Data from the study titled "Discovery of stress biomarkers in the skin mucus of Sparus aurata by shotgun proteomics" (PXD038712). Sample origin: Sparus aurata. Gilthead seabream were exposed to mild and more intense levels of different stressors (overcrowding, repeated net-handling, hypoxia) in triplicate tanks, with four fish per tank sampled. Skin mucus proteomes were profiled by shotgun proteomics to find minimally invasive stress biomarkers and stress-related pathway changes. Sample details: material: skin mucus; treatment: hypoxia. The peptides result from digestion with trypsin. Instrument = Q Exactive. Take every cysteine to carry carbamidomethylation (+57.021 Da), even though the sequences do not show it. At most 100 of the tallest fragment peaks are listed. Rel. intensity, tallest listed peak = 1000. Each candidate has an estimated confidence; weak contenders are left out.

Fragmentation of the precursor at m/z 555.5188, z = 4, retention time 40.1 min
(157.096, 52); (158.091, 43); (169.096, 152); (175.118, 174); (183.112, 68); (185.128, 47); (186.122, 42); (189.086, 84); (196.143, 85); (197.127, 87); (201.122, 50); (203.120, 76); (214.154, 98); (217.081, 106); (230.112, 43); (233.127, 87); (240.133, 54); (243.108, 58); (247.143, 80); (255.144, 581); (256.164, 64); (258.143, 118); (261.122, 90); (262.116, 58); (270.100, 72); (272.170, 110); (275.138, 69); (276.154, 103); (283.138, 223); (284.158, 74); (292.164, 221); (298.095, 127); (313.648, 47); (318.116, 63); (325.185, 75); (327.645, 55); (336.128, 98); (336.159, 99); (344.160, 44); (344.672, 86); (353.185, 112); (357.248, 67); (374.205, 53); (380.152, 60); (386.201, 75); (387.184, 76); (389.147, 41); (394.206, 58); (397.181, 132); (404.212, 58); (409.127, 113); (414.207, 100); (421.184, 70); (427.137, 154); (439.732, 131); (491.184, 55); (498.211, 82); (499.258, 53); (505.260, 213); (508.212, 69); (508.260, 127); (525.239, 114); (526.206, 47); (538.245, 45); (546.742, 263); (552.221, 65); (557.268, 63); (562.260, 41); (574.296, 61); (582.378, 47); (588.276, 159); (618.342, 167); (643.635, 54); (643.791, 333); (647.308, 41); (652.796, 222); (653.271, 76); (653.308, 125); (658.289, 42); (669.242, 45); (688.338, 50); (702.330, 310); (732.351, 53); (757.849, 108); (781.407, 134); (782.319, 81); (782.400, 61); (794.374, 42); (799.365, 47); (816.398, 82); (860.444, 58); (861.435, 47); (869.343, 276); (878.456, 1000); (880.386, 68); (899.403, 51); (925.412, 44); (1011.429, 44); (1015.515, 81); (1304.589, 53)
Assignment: YKPANNQVECHPYLTQEK
Estimated probability: 99%
Formula: C97H147N27O31S; Monoisotopic mass: 2218.0477 Da; Bond coverage: 13 of 17; From protein: aldose reductase (AKR1B1, A0A671YI04); Protein's organism: Sparus aurata; Precursor neutral mass: 2218.046 Da
Fragment ions: 276.154 = y2 +EK | 404.212 = y3 +Q | 505.260 = y4 +T | 618.342 = y5 +L | 781.407 = y6 +Y | 878.456 = y7 +P | 439.732 = y7++ | 1015.515 = y8 +H | 508.260 = y8++ | 588.276 = y9++ +C | 1304.589 = y10 +E | 652.796 = y10++ | 702.330 = y11++ +V | 292.164 = b2 +YK | 574.296 = b5 +PAN | 688.338 = b6 +N | 344.672 = b6++ | 816.398 = b7 +Q | 258.143 = y2-H2O | 386.201 = y3-H2O | 387.184 = y3-NH3 | 860.444 = y7-H2O | 861.435 = y7-NH3 | 499.258 = y8-H2O++ | 643.791 = y10-H2O++ | 757.849 = y12-NH3++ | 275.138 = b2-NH3 | 557.268 = b5-NH3 | 336.159 = b6-NH3++ | 799.365 = b7-NH3 | 169.096 = int(PA) | 230.112 = int(TQ) | 233.127 = int(PY-CO) | 243.108 = int(NQ) | 261.122 = int(PY) | 270.100 = int(CH-CO) | 283.138 = int(PAN) | 298.095 = int(CH) | 374.205 = int(PYL) | 389.147 = int(VEC) | 397.181 = int(PANN) | 409.127 = int(ECH-H2O) | 427.137 = int(ECH) | 525.239 = int(PANNQ) | 526.206 = int(VECH) | 732.351 = int(PYLTQE)